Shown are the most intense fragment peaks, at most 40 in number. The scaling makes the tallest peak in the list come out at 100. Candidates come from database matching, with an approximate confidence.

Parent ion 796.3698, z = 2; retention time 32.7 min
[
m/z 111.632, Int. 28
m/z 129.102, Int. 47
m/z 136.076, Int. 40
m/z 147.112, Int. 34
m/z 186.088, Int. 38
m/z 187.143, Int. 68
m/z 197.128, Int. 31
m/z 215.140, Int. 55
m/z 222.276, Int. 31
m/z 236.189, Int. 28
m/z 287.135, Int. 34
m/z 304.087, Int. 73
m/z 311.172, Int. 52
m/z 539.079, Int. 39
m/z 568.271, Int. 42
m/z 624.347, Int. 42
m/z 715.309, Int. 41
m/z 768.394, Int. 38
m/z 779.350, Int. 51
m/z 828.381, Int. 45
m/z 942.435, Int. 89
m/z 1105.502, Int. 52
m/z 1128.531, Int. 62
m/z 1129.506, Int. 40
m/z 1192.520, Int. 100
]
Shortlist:
1. ITNASYNLM(ox)GNSYK, probability 90%
Modified residues: oxidation on M9; Matched intensity: 69%; Backbone bonds with an ion: 8 of 13; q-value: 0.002
Matched peaks: {"147.112": "y1+", "568.271": "y5+", "715.309": "y6+", "828.381": "y7+", "942.435": "y8+", "1105.502": "y9+", "1192.520": "y10+", "215.140": "b2+", "129.102": "y1-H2O+", "1128.531": "y10-CH4SO+", "197.128": "b2-H2O+", "311.172": "b3-H2O+", "187.143": "a2+", "186.088": "int. NA", "287.135": "int. TNA", "136.076": "imm. Y"}

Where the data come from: Organism(s): Maribacter sp. MAR_2009_72. The sample: strain: MAR_2009_72 (DSM 29384); material: cells; medium: HaHa_100V with 0.3 g/L casamino acids; treatment: galactose; dose: 2 g/L; time: harvest at OD600 0.25. Proteins were proteolysed with trypsin. Tandem mass spectra were obtained on Q Exactive HF by means of HCD fragmentation.